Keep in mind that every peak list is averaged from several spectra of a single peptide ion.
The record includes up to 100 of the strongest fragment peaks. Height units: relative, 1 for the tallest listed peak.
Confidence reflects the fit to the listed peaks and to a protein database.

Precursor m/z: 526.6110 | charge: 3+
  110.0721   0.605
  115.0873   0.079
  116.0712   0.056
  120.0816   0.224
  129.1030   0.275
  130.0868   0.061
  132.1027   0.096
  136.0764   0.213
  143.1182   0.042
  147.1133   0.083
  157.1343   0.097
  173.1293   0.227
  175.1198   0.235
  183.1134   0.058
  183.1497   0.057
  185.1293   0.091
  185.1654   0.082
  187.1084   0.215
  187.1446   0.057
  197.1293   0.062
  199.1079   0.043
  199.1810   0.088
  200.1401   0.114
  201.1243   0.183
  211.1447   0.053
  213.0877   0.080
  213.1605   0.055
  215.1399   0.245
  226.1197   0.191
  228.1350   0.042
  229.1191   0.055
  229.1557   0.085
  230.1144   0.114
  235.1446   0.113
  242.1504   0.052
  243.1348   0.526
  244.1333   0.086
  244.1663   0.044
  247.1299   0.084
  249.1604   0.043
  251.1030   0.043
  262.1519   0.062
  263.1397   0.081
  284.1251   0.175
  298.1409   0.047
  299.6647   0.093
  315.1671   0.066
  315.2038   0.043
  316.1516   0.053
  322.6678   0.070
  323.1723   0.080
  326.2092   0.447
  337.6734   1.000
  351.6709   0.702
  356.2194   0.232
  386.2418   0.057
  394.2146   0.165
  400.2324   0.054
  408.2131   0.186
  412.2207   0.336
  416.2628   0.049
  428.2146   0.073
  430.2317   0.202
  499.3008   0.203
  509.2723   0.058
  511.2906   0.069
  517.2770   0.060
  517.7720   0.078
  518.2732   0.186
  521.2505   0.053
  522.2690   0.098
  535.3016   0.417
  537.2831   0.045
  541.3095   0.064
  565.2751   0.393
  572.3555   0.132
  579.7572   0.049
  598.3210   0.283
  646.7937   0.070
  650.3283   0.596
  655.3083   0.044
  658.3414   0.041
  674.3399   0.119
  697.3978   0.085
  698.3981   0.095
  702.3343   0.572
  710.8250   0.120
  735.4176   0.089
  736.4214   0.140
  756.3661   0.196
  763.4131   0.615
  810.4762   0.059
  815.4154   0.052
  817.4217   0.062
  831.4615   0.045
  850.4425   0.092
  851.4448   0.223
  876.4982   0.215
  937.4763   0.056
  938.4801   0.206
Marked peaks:
ion	m/z
y1	175.1198
y4	535.3016
y5	650.3283
y6	763.4131
y7	876.4982
b5	565.2751
b6	702.3343
b6++	351.6709
b7	815.4154
b7++	408.2131
b9++	522.2690
y4-NH3	518.2732
a5	537.2831
a6	674.3399
Imm-H	110.0721
Imm-F	120.0816
Imm-Y	136.0764
Assignment: SRYTGHLIDFNVR
Estimated probability: 99%
Mods: none
Chemical formula: C70H108N22O20
Calculated mass: 1576.8110 Da
Bonds covered: 6 of 12
Species: Escherichia coli

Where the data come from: This one is from Escherichia coli. Precursor fragmentation: HCD.